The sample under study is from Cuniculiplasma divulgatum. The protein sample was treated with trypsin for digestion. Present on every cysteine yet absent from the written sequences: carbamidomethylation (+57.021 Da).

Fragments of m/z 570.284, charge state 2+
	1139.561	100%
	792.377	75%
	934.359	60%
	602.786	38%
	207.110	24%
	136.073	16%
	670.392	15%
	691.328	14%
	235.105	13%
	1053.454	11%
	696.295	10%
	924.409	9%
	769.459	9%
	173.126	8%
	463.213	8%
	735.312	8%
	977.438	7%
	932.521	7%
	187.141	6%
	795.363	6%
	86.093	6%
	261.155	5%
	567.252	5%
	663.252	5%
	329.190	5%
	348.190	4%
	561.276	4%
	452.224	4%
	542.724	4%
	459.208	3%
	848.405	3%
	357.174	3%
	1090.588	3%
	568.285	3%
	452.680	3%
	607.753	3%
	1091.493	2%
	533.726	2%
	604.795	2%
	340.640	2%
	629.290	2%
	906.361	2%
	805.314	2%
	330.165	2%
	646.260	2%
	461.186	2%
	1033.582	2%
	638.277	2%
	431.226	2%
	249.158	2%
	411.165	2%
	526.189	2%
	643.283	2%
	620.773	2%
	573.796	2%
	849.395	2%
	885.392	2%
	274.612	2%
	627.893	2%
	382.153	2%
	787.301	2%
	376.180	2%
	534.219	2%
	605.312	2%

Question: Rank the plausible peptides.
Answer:
1) AYITIDSDNK, 0.99

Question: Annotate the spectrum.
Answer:
immonium Y: 136.073
a2: 207.110
b2: 235.105
y2: 261.155
internal TID: 330.165
b3: 348.190
y3: 376.180
b4-H2O: 431.226
y4: 463.213
precursor-H2O++: 561.276
y6: 691.328
y7: 792.377

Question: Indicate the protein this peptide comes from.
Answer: Isocitrate dehydrogenase (NADP(+)) (CPM_0214, A0A1R4A569), residues 2 to 11; number of other genes with the same peptide: 1.